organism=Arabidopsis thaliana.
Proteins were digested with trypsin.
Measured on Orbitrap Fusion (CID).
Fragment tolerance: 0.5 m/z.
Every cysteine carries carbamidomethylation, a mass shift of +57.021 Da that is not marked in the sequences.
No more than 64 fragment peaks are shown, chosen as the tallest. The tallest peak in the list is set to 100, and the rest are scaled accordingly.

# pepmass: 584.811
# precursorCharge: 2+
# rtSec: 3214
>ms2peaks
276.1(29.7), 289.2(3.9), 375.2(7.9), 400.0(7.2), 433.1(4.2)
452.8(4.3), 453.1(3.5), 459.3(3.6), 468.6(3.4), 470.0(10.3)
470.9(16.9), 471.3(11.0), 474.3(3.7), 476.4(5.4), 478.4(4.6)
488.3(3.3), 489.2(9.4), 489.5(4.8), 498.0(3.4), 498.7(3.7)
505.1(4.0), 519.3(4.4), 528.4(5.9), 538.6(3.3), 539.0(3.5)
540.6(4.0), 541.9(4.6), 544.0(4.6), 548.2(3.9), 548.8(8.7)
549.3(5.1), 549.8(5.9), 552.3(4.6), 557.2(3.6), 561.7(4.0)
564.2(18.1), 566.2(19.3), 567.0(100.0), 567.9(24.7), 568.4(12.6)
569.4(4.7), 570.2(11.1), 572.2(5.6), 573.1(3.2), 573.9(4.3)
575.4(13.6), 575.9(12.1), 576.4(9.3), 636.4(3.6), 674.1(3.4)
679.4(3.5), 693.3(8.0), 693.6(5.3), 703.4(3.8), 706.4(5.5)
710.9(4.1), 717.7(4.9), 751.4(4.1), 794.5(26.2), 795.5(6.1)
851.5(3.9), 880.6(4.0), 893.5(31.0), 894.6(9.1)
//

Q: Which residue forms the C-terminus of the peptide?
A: Arginine, i.e. R.

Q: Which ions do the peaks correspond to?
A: 289.2 (y3), 489.2 (y5), 636.4 (y6), 693.3 (y7), 794.5 (y8), 893.5 (y9), 276.1 (b2), 375.2 (b3), 880.6 (b8), 471.3 (y5-H2O), 459.3 (b4-NH3), 575.9 (precursor-H2O²⁺), 795.5 (y8 13C), 894.6 (y9 13C)

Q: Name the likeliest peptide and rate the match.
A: FQVTGFSIGGR
Confidence: very high

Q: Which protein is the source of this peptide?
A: (thale cress) hypothetical protein (AT9943_LOCUS14298, A0A7G2EWY5), residues 360 to 370; the same sequence is also encoded elsewhere (other genes: 6).

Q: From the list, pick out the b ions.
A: b2, b3 and b8.

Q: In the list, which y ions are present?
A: y3, y5, y6, y7, y8 and y9.

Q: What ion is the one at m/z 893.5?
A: The peak at m/z 893.5 comes from y9, that is, the last 9 residues (VTGFSIGGR), charge 1+.